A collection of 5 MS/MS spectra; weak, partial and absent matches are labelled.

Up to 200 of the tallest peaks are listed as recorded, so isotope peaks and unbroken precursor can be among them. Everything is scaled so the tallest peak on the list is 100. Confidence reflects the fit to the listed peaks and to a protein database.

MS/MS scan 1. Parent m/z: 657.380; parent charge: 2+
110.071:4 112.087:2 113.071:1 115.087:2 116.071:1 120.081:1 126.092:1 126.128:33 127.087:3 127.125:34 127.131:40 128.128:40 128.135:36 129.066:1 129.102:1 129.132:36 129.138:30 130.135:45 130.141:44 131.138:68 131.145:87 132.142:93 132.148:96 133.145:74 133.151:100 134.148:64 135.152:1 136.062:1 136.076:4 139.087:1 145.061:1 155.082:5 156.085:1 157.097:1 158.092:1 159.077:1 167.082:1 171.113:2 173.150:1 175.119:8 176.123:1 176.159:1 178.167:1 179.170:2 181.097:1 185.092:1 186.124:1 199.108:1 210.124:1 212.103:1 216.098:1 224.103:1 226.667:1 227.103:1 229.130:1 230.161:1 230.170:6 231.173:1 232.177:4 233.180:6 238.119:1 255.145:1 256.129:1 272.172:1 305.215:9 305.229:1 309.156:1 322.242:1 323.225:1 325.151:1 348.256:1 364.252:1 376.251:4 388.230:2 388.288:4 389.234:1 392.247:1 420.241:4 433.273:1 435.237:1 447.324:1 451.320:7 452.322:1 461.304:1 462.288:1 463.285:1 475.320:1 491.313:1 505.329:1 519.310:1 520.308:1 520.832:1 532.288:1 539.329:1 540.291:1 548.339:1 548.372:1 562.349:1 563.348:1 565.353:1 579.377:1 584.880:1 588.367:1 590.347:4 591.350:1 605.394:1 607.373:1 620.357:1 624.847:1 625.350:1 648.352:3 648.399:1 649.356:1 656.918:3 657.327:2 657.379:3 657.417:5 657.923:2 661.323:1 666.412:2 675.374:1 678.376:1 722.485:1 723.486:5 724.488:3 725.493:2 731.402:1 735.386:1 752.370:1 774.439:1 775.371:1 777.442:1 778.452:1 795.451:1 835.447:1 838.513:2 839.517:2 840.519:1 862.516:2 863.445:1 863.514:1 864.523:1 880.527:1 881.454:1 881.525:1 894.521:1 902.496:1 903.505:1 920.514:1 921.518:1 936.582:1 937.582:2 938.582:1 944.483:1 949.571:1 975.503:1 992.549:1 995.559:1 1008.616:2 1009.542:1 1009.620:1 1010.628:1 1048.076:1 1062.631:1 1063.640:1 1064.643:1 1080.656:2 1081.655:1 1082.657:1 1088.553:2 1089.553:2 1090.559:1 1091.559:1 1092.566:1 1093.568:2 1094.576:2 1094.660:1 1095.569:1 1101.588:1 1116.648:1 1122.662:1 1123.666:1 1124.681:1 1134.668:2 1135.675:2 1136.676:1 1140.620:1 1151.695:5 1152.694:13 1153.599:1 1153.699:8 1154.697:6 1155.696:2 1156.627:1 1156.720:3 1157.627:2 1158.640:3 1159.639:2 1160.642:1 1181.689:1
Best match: unknown

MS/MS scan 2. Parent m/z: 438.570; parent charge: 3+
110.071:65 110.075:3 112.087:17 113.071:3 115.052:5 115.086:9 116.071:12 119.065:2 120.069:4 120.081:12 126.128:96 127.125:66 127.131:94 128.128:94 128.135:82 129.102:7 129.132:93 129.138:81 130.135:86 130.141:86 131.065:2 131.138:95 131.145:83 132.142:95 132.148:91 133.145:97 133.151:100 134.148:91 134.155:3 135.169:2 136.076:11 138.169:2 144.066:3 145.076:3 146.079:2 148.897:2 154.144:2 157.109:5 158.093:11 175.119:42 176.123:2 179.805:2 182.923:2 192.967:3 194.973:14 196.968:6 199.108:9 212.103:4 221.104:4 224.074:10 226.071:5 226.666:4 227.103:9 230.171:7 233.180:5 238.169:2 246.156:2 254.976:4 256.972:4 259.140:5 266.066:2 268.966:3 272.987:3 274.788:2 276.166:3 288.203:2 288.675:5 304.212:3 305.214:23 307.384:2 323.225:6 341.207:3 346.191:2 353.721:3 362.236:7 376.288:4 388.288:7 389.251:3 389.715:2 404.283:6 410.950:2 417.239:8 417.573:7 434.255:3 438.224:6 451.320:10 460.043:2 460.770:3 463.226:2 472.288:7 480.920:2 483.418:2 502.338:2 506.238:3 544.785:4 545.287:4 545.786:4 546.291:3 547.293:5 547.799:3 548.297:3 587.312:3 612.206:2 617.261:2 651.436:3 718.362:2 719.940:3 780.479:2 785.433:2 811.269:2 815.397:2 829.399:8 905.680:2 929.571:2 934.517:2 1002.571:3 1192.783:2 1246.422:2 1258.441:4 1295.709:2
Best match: [TMTpro]-VCRDM[Oxidation]ITR
Confidence: medium, 75%
Close rivals: another sequence or form - very low, 25%
Fragment matches: y1 +R (175.119); y2 +T (276.166); y3 +I (389.251); b1 +[TMTpro]-V (404.283); b4^2 +CRD (389.715); y1-H2O (157.109); y1-NH3 (158.093); y2-NH3 (259.140); y4-CH4SO (472.288); y5-CH4SO (587.312); a1 (376.288); precursor-CH4SO^3 (417.239); Imm-R-NH3 (112.087); tag ion (305.214); reporter (126.128); reporter (127.125); reporter (127.131); reporter (128.128); reporter (128.135); reporter (129.132); reporter (129.138); reporter (130.135); reporter (130.141); reporter (131.138); reporter (131.145); reporter (132.142); reporter (132.148); reporter (133.145); reporter (133.151); reporter (134.148); reporter (134.155); y1 M+1 (176.123); precursor-CH4SO^3 M+1 (417.573)

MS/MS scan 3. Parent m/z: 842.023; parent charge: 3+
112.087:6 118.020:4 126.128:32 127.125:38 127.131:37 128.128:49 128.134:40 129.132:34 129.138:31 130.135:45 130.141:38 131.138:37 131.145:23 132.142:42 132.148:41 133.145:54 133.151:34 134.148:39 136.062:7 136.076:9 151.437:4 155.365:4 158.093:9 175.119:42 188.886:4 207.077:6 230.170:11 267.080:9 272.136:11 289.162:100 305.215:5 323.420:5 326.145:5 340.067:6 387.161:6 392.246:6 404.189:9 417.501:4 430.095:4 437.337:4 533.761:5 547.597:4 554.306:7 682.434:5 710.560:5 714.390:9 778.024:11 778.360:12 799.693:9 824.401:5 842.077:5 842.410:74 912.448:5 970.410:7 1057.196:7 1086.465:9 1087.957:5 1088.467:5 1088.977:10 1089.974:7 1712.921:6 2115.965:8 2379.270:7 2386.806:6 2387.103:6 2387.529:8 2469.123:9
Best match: none found

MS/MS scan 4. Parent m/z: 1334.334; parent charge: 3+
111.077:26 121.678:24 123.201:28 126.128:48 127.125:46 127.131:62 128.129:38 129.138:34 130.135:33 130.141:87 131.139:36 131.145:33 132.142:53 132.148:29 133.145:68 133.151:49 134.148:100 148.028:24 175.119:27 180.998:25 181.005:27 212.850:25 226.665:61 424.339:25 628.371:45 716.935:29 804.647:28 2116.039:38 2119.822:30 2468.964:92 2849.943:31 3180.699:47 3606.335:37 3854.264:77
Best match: no peptide assigned

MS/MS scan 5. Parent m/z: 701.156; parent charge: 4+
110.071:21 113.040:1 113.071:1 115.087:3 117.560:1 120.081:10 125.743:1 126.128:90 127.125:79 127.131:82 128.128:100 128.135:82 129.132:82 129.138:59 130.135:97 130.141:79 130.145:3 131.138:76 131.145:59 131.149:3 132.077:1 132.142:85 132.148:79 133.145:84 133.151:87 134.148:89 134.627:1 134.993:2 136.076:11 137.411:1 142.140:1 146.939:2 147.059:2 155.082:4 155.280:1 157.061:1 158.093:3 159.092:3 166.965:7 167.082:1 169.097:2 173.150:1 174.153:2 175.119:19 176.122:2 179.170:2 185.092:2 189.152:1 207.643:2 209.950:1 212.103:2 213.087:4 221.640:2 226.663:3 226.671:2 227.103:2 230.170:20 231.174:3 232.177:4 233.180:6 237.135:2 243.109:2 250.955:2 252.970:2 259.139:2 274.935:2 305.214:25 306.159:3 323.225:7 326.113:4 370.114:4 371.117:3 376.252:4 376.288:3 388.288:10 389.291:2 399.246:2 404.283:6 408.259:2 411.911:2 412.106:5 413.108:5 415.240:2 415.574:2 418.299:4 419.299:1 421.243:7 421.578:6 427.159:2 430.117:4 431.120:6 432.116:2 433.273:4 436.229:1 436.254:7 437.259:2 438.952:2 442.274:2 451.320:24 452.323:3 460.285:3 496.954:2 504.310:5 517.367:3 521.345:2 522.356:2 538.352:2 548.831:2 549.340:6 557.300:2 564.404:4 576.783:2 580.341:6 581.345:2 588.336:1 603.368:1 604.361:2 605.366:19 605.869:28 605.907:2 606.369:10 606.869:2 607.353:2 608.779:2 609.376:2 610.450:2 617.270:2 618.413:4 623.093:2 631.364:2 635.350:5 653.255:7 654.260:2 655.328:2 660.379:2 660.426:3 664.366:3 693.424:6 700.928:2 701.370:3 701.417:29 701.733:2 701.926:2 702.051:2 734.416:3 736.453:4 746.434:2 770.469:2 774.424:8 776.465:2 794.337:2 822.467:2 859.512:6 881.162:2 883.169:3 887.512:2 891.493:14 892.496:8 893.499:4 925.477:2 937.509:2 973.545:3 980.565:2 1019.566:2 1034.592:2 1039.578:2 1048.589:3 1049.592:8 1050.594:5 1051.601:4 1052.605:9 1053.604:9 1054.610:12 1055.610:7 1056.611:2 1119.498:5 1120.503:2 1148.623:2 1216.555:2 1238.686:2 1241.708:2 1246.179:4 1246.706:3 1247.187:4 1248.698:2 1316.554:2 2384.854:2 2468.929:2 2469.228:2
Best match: [TMTpro]-AQMVQEDLEK[TMTpro]TRAELK[TMTpro]
Confidence: fairly high, 85%
Close rivals: another sequence or form - very low, 15%
Formula: C103[13C]21H212N26[15N]6O37S | Calculated monoisotopic mass: 2800.5938 Da
Fragment matches: y1 +K[TMTpro] (451.320); y2 +L (564.404); y10^3 (604.361); y12^2 +QE (1034.592); b1 +[TMTpro]-A (376.252); b2 +Q (504.310); b3 +M (635.350); b4 +V (734.416); b12^2 (1019.566); a3 (607.353); tag ion (305.214); reporter (126.128); reporter (127.125); reporter (127.131); reporter (128.128); reporter (128.135); reporter (129.132); reporter (129.138); reporter (130.135); reporter (130.141); reporter (130.145); reporter (131.138); reporter (131.145); reporter (131.149); reporter (132.142); reporter (132.148); reporter (133.145); reporter (133.151); reporter (134.148); y1 M+1 (452.323)

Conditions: Biological source: Homo sapiens. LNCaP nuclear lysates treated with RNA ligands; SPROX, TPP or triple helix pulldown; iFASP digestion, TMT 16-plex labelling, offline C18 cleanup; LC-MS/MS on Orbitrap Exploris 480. For digestion, trypsin was used. Mass spectrometer: Orbitrap Exploris 480. Fragmentation method: HCD.